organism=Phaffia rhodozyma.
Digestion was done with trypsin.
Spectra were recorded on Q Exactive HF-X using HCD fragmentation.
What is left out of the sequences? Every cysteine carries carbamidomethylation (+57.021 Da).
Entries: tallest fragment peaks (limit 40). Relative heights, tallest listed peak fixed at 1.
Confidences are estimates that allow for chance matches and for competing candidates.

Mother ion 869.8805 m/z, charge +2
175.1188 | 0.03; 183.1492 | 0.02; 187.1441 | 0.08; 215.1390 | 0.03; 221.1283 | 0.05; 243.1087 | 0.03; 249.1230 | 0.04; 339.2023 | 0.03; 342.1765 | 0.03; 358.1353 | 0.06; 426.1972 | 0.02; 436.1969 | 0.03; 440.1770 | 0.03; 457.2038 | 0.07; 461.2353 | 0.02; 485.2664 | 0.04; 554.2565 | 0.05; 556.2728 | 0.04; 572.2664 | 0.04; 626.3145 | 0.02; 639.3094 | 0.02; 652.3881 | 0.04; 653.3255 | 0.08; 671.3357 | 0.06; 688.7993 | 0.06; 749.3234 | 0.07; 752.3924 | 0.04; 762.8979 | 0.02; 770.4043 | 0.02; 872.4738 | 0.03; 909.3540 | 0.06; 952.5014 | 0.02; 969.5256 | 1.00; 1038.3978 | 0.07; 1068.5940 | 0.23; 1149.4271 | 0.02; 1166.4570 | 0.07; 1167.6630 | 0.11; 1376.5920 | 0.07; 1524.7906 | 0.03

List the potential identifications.
1. TFNPLQECPTDTCR (99%)

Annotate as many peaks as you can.
175.12: y_1
436.20: y_3
749.32: y_6
909.35: y_7
1038.40: y_8
1166.46: y_9
1376.59: y_11
688.80: y_11++
249.12: b_2
1149.43: y_9-NH3
556.27: b_5-NH3
221.13: a_2
339.20: internal PLQ

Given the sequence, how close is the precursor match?
Error +0.8 ppm vs. calculated m/z 869.8798.

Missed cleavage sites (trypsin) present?
No missed sites.

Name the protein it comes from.
DNA replication licensing factor MCM7 (MCM7, A0A0F7SJ41), residues 249 to 262.

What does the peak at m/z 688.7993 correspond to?
Assignment for m/z 688.7993: y_11++, i.e. the last 11 residues (PLQECPTDTCR), charge 2+.